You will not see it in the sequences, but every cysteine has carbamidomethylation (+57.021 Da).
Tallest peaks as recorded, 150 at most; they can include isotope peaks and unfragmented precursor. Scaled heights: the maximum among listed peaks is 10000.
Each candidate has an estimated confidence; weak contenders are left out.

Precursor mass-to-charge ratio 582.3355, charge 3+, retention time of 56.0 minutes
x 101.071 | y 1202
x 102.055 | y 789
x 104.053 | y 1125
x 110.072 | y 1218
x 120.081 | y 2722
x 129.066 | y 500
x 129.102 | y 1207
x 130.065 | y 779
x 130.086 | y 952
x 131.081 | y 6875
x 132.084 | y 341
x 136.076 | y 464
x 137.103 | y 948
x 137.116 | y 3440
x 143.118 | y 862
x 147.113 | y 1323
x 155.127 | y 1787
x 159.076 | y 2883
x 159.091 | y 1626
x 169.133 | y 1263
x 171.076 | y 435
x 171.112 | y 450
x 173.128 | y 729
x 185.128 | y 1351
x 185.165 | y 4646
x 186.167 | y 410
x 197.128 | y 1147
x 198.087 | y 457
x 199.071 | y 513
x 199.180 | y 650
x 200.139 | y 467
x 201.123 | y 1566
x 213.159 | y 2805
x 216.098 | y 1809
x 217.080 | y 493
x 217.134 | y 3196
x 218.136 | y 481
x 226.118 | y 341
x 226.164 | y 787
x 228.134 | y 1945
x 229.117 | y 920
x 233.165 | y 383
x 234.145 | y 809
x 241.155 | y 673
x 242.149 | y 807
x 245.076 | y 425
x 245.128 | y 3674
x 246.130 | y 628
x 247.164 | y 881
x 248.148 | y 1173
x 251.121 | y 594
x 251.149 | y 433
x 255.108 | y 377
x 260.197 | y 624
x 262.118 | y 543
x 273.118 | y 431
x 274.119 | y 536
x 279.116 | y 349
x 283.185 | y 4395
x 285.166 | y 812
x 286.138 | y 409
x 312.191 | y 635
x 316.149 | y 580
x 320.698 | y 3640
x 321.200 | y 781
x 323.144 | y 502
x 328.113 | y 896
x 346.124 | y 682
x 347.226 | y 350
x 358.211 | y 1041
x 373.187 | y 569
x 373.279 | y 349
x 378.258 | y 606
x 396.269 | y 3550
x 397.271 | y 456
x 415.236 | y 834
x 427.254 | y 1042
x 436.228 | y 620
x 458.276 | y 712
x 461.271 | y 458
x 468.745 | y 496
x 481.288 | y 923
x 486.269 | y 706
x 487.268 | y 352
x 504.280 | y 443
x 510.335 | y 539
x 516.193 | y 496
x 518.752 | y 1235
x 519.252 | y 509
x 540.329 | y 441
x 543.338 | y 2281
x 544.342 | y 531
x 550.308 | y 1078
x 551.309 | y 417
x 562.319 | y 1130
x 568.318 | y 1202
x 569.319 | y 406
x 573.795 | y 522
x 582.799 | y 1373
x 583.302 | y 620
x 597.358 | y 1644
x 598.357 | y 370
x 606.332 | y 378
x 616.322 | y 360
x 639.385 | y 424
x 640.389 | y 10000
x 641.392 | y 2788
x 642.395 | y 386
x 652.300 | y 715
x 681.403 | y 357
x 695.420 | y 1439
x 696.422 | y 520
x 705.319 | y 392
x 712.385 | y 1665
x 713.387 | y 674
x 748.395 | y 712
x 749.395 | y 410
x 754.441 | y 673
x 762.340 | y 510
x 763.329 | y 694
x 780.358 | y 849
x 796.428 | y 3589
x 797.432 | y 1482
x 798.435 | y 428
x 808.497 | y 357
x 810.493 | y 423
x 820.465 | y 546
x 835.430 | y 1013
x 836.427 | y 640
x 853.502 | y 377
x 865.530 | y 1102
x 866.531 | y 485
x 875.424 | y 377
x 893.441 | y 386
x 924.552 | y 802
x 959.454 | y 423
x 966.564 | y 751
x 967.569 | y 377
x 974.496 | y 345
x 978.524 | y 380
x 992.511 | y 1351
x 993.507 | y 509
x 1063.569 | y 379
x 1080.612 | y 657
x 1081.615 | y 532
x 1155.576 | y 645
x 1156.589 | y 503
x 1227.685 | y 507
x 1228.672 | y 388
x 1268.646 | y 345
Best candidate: VLQK[Label:13C(6)15N(2)]LDDDGLPFIGAK[Label:13C(6)15N(2)] 0.90
Modified residues: a heavy SILAC label on K4 and a heavy SILAC label on K16
Error: +6.0 ppm
Bonds covered: 11 of 15
Protein match: DNA-directed RNA polymerase I subunit RPA2 (POLR1B, Q9H9Y6)
Protein positions: 803-818
Protein's organism: Homo sapiens
Precursor neutral mass: 1743.985 Da
Residues whose order the peaks leave open: V1-L2, Q3-L5
Peaks accounted for:
* 101.071 = imm. Q
* 120.081 = imm. F
* 137.116 = y1-H2O
* 155.127 = y1
* 185.165 = a2
* 186.167 = a2 M+1
* 213.159 = b2
* 226.164 = y2
* 242.149 = internal IGA
* 283.185 = y3
* 286.138 = internal DGL
* 320.698 = y6^2
* 321.200 = y6^2 M+1
* 358.211 = internal LPF
* 378.258 = y4-H2O
* 396.269 = y4
* 397.271 = y4 M+1
* 415.236 = internal GLPF
* 486.269 = internal PFIGA
* 487.268 = internal PFIGA M+1
* 543.338 = y5
* 544.342 = y5 M+1
* 640.389 = y6
* 641.392 = y6 M+1
* 642.395 = y6 M+2
* 810.493 = y8
* 820.465 = b7
* 974.496 = b9-H2O
* 992.511 = b9
* 993.507 = b9 M+1
* 1155.576 = y11
* 1156.589 = y11 M+1

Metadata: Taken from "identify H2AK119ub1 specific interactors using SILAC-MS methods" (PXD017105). Taxon: Homo sapiens. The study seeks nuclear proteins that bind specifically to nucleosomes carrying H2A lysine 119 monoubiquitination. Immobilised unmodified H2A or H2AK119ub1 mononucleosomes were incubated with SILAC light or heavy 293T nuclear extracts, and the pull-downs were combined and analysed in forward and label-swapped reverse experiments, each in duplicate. Conditions of this sample: strain: HEK293T; material: nuclear extract pull-down; extract: mononucleosome pull-down, in-gel digest; bait: H2AK119ub1 mononucleosome and unmodified H2A mononucleosome mixed. The proteins were cleaved with trypsin. Measured on Q Exactive (HCD).